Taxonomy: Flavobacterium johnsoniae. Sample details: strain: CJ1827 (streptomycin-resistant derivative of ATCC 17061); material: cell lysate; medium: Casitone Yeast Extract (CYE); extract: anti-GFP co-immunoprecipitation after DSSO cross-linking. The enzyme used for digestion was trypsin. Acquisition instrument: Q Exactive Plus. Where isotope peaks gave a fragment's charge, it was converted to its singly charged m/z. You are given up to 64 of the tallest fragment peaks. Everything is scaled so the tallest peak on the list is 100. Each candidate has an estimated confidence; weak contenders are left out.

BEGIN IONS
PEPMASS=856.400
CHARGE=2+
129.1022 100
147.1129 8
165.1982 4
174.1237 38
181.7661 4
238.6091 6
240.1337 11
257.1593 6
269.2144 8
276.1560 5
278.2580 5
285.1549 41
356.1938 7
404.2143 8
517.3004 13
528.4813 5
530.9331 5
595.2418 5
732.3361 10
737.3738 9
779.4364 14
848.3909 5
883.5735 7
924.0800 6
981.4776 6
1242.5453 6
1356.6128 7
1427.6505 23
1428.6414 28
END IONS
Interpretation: [+57.0215]-VQADNFNEGYIQEK
Match confidence: likely
Other possibilities: n/a
Precursor neutral mass: 1710.785 Da
Peak assignments: 129.1022: a1; 147.1129: y1; 257.1593: a2; 276.1560: y2; 285.1549: b2; 356.1938: b3; 404.2143: y3; 517.3004: y4; 732.3361: b6; 1356.6128: y11; 1427.6505: y12